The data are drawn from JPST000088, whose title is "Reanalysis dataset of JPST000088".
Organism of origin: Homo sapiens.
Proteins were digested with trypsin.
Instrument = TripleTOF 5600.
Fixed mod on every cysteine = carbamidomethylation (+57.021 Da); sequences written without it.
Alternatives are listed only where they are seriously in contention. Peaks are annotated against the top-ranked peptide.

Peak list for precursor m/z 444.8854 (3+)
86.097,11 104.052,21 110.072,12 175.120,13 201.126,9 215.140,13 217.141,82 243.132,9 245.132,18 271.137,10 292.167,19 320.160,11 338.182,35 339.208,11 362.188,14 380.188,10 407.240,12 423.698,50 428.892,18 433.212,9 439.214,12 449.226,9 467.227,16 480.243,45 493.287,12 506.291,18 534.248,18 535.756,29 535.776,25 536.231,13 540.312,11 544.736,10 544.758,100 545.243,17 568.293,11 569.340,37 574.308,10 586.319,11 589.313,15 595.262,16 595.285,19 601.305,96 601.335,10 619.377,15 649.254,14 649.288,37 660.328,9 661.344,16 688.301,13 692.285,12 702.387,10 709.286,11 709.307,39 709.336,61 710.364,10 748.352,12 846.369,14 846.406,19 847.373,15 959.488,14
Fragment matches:
175.120,y1 +R
338.182,y2 +Y
467.227,y3 +E
595.285,y4 +Q
709.336,y5 +N
846.369,y6 +H
423.698,y6^2
959.488,y7 +L
480.243,y7^2
544.758,y8^2 +E
601.305,y9^2 +I
245.132,b2 +MI
535.756,y8-18^2
217.141,a2
439.214,parent-17^3
86.097,imm. L/I
104.052,imm. M
110.072,imm. H
847.373,y6 M+1
Peptide: MIELHNQEYR
Conf.: secure, 99%
Calculated monoisotopic mass: 1331.6292 Da | Cleavages seen: 9 of 9 | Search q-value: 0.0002 | Neutral mass: 1331.634 Da